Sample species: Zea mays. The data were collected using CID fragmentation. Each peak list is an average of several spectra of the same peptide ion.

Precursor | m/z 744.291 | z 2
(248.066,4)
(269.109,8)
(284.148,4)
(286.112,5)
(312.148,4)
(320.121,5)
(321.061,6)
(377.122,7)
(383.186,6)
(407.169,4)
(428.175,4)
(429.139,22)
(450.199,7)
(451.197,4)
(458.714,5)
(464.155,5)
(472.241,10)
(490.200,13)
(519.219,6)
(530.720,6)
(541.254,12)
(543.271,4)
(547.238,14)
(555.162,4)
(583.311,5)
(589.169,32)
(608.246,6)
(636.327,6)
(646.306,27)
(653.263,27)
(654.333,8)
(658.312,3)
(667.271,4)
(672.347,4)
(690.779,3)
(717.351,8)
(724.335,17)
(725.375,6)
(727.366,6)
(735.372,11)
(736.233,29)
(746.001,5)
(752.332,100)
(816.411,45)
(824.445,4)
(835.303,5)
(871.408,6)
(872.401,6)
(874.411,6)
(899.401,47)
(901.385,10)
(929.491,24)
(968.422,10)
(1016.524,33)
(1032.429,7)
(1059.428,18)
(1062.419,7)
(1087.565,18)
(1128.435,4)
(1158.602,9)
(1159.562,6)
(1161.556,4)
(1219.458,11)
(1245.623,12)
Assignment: RSDMYVFC[Carbamidomethyl]C[Carbamidomethyl]SY (99%)
Elemental formula: C63H90N16O20S3 | Matched intensity: 48% | Backbone bonds with an ion: 6 of 10
Ion assignments:
ion	m/z
b6	752.332
b7	899.401
y4	589.169
y5	736.233
b5	653.263
y3	429.139
b8	1059.428
a6	724.335
b4	490.200
b9	1219.458
y2	269.109
b7++	450.199
a7 M+1	872.401
a7	871.408
int. C[Carbamidomethyl]C[Carbamidomethyl]	321.061
y6	835.303
int. VFC[Carbamidomethyl]	407.169
int. C[Carbamidomethyl]S	248.066
int. FC[Carbamidomethyl]C[Carbamidomethyl]S	555.162